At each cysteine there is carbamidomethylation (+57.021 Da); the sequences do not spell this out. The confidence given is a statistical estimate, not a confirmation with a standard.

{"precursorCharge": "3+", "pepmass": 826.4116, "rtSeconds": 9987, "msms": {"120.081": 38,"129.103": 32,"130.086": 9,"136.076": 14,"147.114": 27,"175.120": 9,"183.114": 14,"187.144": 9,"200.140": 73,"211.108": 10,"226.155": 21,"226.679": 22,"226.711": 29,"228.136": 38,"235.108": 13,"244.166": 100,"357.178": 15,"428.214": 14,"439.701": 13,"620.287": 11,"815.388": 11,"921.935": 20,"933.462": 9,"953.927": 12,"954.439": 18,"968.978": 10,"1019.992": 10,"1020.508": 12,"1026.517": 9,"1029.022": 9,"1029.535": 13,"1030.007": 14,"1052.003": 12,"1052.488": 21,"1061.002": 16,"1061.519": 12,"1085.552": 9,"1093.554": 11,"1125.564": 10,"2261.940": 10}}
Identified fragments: y1 147.114; y2 244.166; y16++ 933.462; y17++ 968.978; y20++ 1125.564; b2 228.136; b3 357.178; b4 428.214; y1-H2O 129.103; y1-NH3 130.086; y2-H2O 226.155; y20-CH4SO++ 1093.554; b2-NH3 211.108; a2 200.140
Match: NLEALALDLM(ox)EPEQAVDLTLPK and a potassium ion in place of a proton (+37.956 Da), position not fixed by the fragments 0.40

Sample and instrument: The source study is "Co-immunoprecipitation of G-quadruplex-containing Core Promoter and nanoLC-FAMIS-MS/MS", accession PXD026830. Taxonomy: Homo sapiens. The study asks how G-quadruplex structures in core promoter DNA influence transcription by identifying nuclear proteins that bind a biotin-labeled G4-forming core promoter DNA. Pull-downs with HEK293T nuclear extract were done with or without the G4-stabilizing ligand TMPyP4 (20 µM). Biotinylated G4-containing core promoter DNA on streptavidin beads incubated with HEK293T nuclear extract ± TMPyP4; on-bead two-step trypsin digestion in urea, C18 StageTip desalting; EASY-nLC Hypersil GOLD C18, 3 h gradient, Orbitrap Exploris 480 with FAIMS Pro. Sample details: strain: HEK293T; material: nuclear extract; extract: pull-down with biotinylated G4-containing core promoter DNA; treatment: TMPyP4; dose: 20 µM. Proteolytic enzyme: trypsin. Instrument and fragmentation method: Orbitrap Exploris 480, HCD.